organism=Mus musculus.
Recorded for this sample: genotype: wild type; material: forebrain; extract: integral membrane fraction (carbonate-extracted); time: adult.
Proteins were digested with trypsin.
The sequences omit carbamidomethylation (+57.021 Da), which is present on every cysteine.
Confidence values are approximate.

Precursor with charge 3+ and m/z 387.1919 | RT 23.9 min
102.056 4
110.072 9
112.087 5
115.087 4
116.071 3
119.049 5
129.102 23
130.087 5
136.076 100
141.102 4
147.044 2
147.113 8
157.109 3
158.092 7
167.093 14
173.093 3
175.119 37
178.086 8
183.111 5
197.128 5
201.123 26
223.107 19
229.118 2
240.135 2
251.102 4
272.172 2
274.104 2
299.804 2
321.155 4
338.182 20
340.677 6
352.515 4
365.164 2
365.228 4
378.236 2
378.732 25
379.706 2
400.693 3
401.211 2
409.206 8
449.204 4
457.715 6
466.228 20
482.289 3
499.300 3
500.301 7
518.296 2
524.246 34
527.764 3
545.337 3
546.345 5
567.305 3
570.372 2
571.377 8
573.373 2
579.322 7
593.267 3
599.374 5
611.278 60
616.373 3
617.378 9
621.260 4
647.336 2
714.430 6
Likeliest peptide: DLNHGRYER
How sure: 0.95
Mods: none
Calculated mass: 1158.5530 Da
Intensity explained: 40%
Bonds covered: 4 of 8
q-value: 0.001
Source protein: ATP-binding cassette sub-family D member 3 (Abcd3, P55096)
Position in protein: 400-408
Protein's organism: Mus musculus
Annotated peaks:
102.056 4 E immonium
110.072 9 H immonium
112.087 5 R-NH3 immonium
115.087 4 n/a
116.071 3 n/a
119.049 5 n/a
129.102 23 n/a
130.087 5 n/a
136.076 100 Y immonium
141.102 4 n/a
147.044 2 n/a
147.113 8 n/a
157.109 3 y1-H2O
158.092 7 y1-NH3
167.093 14 n/a
173.093 3 n/a
175.119 37 y1
178.086 8 n/a
183.111 5 n/a
197.128 5 n/a
201.123 26 a2
223.107 19 n/a
229.118 2 b2
240.135 2 n/a
251.102 4 n/a
272.172 2 n/a
274.104 2 n/a
299.804 2 n/a
321.155 4 n/a
338.182 20 n/a
340.677 6 y5^2
352.515 4 n/a
365.164 2 n/a
365.228 4 n/a
378.236 2 n/a
378.732 25 n/a
379.706 2 n/a
400.693 3 y6-NH3^2
401.211 2 n/a
409.206 8 y6^2
449.204 4 n/a
457.715 6 y7-NH3^2
466.228 20 y7^2
482.289 3 n/a
499.300 3 n/a
500.301 7 n/a
518.296 2 n/a
524.246 34 n/a
527.764 3 n/a
545.337 3 n/a
546.345 5 n/a
567.305 3 n/a
570.372 2 n/a
571.377 8 n/a
573.373 2 n/a
579.322 7 n/a
593.267 3 n/a
599.374 5 n/a
611.278 60 n/a
616.373 3 n/a
617.378 9 n/a
621.260 4 n/a
647.336 2 n/a
714.430 6 n/a